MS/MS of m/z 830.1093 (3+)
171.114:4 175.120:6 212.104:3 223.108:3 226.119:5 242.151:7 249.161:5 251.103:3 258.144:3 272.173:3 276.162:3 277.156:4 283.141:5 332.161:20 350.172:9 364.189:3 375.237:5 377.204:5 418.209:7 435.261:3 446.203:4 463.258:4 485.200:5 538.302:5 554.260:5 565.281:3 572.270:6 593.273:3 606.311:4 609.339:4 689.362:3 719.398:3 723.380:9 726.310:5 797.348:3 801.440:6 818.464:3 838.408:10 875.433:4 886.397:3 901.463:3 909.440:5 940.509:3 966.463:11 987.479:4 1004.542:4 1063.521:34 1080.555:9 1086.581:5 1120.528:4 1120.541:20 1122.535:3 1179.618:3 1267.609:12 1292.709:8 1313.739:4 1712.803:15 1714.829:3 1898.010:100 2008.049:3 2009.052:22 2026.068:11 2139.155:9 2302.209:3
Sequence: VSYLQPAEMRPGLIDVLTQTEK, very likely
Mass error: +0.7 ppm
Share of listed intensity explained: 52%
Cleavages seen: 9 of 21
Protein match: Ribosomal protein uS12 methylthiotransferase RimO (rimO, A0ABY3YWY8)
Protein positions: 276-297
Taxon: Streptomyces rimosus
Stretches of unproven order: V1-S2, P6-R10, P11-D15, T18-Q19, T20-K22
Interpreted peaks:
377.204  y3
606.311  y5
719.398  y6
818.464  y7
1313.739  y12
1898.010  y17
2026.068  y18
2139.155  y19
2302.209  y20
350.172  b3
463.258  b4
258.144  y2-H2O
801.440  y7-NH3
940.509  y17-H2O^2
2008.049  y18-H2O
2009.052  y18-NH3
1004.542  y18-H2O^2
332.161  b3-H2O
435.261  a4
171.114  internal-GL
223.108  internal-SY-CO
226.119  internal-QP
242.151  internal-LQ
249.161  internal-YL-CO
251.103  internal-SY
277.156  internal-YL
364.189  internal-SYL

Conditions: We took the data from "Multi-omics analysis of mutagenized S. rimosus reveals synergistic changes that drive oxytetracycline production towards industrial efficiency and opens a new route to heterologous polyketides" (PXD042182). Source organism: Streptomyces rimosus subsp. rimosus. Protease: trypsin. The mass spectrometer used for acquisition was Q Exactive HF. Multiply charged fragments may be listed at their singly charged m/z, since the data were charge-deconvoluted.